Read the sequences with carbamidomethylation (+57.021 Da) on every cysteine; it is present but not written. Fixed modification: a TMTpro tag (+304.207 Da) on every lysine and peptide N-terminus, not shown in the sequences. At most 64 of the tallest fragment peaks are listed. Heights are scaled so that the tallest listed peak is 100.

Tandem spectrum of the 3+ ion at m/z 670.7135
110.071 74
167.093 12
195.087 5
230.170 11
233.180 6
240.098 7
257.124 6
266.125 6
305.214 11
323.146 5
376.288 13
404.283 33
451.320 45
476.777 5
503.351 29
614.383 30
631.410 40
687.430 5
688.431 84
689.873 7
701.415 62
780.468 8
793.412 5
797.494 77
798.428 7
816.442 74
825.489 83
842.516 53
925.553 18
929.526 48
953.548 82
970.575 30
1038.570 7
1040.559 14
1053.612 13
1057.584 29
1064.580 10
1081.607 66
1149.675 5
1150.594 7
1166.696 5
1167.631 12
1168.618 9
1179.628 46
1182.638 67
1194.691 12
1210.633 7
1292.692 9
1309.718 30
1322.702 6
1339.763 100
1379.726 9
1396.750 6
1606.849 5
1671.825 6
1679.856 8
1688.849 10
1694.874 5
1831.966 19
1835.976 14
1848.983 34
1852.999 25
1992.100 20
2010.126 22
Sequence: VVQGHQQLDSYK (very strong, 99%)
Mods: only the fixed ones
Calculated monoisotopic mass: 2009.1191 Da
Precursor error: -0.2 ppm
Protein match: Ubiquitin-like modifier-activating enzyme 1 (Uba1, Q5U300)
Organism: Rattus norvegicus
Neutral mass: 2009.119 Da
Order not fixed by the main ion series: none
Fragment matches:
Imm-H	110.07
internal-GH-28	167.09
internal-GH	195.09
internal-QQ	257.12
internal-HQ	266.13
intact tag	305.21
internal-QGH	323.15
a1	376.29
b1	404.28
y1	451.32
b2	503.35
y2	614.38
b3	631.41
b4	688.43
b10-18^2	689.87
y3	701.42
a5	797.49
y4-18	798.43
y4	816.44
b5	825.49
a6	925.55
y5	929.53
b6	953.55
y6-17	1040.56
a7	1053.61
y6	1057.58
b7-17	1064.58
b7	1081.61
a8	1166.70
y7-18	1167.63
y7-17	1168.62
b8	1194.69
b9-17	1292.69
b9	1309.72
y8	1322.70
y9	1379.73
b10	1396.75
y11	1606.85
p	2010.13

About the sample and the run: Derived from Rattus norvegicus. Sample details: material: hippocampus; time: aged (70 weeks old at start); tmt mix: ethanol gavage and water gavage rats; fraction: 4. The digesting enzyme was trypsin. Instrument = Q Exactive HF.